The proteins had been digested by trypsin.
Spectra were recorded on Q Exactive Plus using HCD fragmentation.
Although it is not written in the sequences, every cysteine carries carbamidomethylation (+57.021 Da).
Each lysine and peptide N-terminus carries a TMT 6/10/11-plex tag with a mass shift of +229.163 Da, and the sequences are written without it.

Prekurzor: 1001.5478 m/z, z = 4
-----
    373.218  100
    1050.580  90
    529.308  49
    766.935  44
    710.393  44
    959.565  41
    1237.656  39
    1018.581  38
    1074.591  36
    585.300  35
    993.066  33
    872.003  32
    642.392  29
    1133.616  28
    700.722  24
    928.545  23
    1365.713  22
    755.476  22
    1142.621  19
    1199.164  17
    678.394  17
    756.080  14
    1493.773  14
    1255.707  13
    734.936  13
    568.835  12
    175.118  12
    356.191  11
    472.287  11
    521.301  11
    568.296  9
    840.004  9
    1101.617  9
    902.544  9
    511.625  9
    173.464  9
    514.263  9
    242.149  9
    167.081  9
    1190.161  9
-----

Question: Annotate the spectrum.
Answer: y3 at 373.22 | b15++ at 1050.58 | y5 at 529.31 | b10++ at 766.94 | b9++ at 710.39 | y9 at 959.57 | y11 at 1237.66 | y10 at 1074.59 | b3 at 585.30 | b14++ at 993.07 | b12++ at 872.00 | y6 at 642.39 | b17-H2O++ at 1133.62 | b15+++ at 700.72 | b13++ at 928.55 | y12 at 1365.71 | y7 at 755.48 | b17++ at 1142.62 | b18++ at 1199.16 | y13 at 1493.77 | b19++ at 1255.71 | b6++ at 568.84 | y1 at 175.12 | y3-NH3 at 356.19 | y4 at 472.29 | b3-CH4SO at 521.30 | internal PILED at 568.30 | y8 at 902.54 | b10+++ at 511.63 | b2 at 514.26 | internal LQ at 242.15 | b18-H2O++ at 1190.16

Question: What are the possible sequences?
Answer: M[+15.9949]HAPPKPADIPILEDPSILQQYDGFLLGVPTR, probability 0.99

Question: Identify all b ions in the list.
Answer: b2, b3, b6, b9, b10, b12, b13, b14, b15, b17, b18 and b19.

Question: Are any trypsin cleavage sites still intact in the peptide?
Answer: Zero.

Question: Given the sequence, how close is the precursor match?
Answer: Error in ppm: -1.8 (calculated m/z 1001.5496).

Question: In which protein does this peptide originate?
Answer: Putative cytoplasm protein (CTHT_0055190, G0SBY0, Chaetomium thermophilum), residues 51 to 82.